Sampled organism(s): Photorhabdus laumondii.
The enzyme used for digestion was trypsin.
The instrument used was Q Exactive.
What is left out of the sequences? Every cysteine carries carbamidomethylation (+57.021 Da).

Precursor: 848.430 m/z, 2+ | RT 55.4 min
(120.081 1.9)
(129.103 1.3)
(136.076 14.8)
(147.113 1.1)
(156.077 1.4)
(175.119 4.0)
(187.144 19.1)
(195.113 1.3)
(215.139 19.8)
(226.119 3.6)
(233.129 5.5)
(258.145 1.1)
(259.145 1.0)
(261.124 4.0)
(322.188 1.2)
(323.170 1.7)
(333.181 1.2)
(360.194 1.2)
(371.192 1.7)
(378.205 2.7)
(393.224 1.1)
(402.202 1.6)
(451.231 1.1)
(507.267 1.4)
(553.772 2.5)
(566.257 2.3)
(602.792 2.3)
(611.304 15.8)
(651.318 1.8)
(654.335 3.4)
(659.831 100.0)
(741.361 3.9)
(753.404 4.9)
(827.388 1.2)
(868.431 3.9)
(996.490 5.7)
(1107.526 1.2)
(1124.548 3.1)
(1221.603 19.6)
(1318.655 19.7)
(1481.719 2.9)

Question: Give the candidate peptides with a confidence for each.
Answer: TIYPPQQDVFNAFR
Confidence: 99%

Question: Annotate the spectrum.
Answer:
ion	m/z
immonium F	120.081
immonium Y	136.076
y(1)	175.119
a(2)	187.144
int(PP)	195.113
b(2)	215.139
int(PQ)	226.119
int(YP-CO)	233.129
int(YP)	261.124
y(2)	322.188
int(PPQ)	323.170
b(3)-H2O	360.194
b(3)	378.205
y(3)	393.224
int(PPQQ)	451.231
y(4)	507.267
y(9)-H2O^2+	553.772
int(PPQQD)	566.257
y(10)-NH3^2+	602.792
y(10)^2+	611.304
y(11)-NH3^2+	651.318
y(5)	654.335
y(11)^2+	659.831
y(12)^2+	741.361
y(6)	753.404
y(7)	868.431
y(8)	996.490
y(9)-NH3	1107.526
y(9)	1124.548
y(10)	1221.603
y(11)	1318.655
y(12)	1481.719

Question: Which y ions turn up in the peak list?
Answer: y1, y2, y3, y4, y5, y6, y7, y8, y9, y10, y11 and y12.

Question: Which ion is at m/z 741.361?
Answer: Peak m/z 741.361 -> y(12)^2+: the last 12 residues (YPPQQDVFNAFR), charge 2+.

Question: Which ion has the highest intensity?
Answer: The ion y(11)^2+ gives the peak at m/z 659.831; it corresponds to the last 11 residues (PPQQDVFNAFR), charge 2+.

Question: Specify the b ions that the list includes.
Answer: b2 and b3.